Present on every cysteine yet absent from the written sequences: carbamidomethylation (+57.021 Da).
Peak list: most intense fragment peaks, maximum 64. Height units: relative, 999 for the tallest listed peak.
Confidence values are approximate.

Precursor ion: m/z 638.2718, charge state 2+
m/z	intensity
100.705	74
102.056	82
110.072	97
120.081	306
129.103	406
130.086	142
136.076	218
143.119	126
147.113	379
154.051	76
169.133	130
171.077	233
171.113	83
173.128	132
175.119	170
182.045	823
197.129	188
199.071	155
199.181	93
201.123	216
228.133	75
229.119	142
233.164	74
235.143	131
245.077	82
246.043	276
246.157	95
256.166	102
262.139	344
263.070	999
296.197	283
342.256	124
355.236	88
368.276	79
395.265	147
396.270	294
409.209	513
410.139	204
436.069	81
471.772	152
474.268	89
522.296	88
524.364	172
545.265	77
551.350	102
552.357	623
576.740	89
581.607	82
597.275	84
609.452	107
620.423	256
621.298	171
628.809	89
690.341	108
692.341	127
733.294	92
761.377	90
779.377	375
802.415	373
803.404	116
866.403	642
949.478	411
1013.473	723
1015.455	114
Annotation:
ion	m/z
y1	175.119
y2	246.157
y4	474.268
y5	621.298
y6	692.341
y7	779.377
y8	866.403
y9	1013.473
b2	263.070
b3	410.139
y9-CH4SO	949.478
b2-CH4SO	199.071
imm(E)	102.056
imm(F)	120.081
Putative peptide: DM(ox)FSSAM(ox)EVAR (firm)
Mods: oxidation on M2 and oxidation on M7; Elemental formula: C51H82N14O20S2; Precursor mass error: +1.5 ppm; Intensity explained: 33%

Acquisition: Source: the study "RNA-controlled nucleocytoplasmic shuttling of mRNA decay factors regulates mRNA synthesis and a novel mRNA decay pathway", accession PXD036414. The analysed material came from Saccharomyces cerevisiae. Sample details: treatment: anti-FLAG pull-down (bait Xrn1-FLAG); extract: SDS-PAGE in-gel tryptic digest. Digestion: trypsin. The measurements used Q Exactive as the mass spectrometer and HCD for fragmentation.